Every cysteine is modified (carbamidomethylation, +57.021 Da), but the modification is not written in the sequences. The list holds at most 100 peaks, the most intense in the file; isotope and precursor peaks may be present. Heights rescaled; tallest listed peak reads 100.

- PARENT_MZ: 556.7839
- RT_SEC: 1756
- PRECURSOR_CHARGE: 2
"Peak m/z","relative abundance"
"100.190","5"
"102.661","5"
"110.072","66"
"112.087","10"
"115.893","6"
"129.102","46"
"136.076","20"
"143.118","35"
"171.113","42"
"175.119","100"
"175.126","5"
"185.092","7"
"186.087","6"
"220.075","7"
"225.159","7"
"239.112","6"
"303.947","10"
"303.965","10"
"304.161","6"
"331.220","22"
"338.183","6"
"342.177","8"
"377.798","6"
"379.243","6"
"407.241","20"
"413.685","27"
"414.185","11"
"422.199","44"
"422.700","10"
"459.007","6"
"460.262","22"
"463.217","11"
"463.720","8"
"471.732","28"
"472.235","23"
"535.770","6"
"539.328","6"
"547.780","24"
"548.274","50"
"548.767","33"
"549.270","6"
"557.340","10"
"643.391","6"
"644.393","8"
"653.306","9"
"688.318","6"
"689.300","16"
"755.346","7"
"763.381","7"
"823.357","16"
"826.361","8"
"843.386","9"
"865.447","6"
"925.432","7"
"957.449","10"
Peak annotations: y1 (175.119), y2 (331.220), y3 (460.262), y6 (843.386), y6++ (422.199), y7++ (471.732), b2 (171.113), b4 (407.241), b6 (653.306), y5-H2O (688.318), y5-NH3 (689.300), y6-NH3 (826.361), y6-NH3++ (413.685), y7-NH3 (925.432), y7-NH3++ (463.217), a2 (143.118), a4 (379.243), p-H2O++ (547.780), p-NH3++ (548.274), Imm-H (110.072), Imm-R-NH3 (112.087), y6-NH3++ isotope (414.185), y6++ isotope (422.700), y7-NH3++ isotope (463.720), y7++ isotope (472.235)
Matches:
- AVVHMDERR [99%]
Formula: C45H77N17O14S
Calculated monoisotopic mass: 1111.5557 Da
Explained intensity: 68%
Cleavages seen: 6 of 8
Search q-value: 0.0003
Protein: ATP-dependent DNA/RNA helicase DHX36 (Dhx36, Q8VHK9)
Protein positions: 76-84
Precursor neutral mass: 1111.553 Da

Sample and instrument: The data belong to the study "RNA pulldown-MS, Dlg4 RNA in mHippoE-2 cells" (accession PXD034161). Sample species: Mus musculus. Conditions of this sample: strain: mHippoE-2; material: hippocampal cell line lysate; extract: RNA pulldown, streptavidin-agarose, biotin elution. For digestion, trypsin was used. Measurements were performed with Q Exactive HF as the instrument.